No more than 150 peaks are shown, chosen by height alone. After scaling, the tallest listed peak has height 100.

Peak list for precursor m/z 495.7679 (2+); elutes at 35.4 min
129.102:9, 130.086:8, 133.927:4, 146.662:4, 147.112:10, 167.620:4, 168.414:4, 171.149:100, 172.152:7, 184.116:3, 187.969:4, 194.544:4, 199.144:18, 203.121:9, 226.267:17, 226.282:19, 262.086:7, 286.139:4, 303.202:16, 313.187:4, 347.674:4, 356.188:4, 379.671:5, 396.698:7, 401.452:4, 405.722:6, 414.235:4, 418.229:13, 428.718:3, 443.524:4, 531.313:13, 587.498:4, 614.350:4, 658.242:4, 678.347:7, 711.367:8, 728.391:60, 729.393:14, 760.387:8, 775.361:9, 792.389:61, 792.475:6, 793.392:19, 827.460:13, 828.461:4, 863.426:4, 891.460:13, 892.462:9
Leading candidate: VVNM[Oxidation]LDGVK
Probability: 99%
Runners-up: none
Chemical formula: C42H75N11O14S | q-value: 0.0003 | Protein match: Large ribosomal subunit protein uL6 alpha-beta domain-containing protein (CHLRE_12g494050v5, A8JDP4) | Location: 126-134 | Organism: Chlamydomonas reinhardtii | Observed mass: 989.521 Da
Ions assigned: 171.149 a2, 792.389 y7, 728.391 y7-CH4SO, 793.392 y7 isotope, 199.144 b2, 303.202 y3, 729.393 y7-CH4SO isotope, 827.460 y8-CH4SO, 418.229 y4, 531.313 y5, 891.460 y8, 147.112 y1, 775.361 y7-NH3, 129.102 y1-H2O, 892.462 y8 isotope, 130.086 y1-NH3, 262.086 int NM[Oxidation], 396.698 y7++, 172.152 a2 isotope, 678.347 y6, 828.461 y8-CH4SO isotope, 614.350 y6-CH4SO, 286.139 int LDG, 313.187 b3

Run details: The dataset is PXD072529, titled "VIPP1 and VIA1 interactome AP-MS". Organisms in this study: Synechocystis sp. PCC 6803 and Chlamydomonas reinhardtii. Sample conditions: extract: co-immunoprecipitation eluate, in-gel trypsin digest. Proteins were proteolysed with trypsin. The experiment used HCD for fragmentation.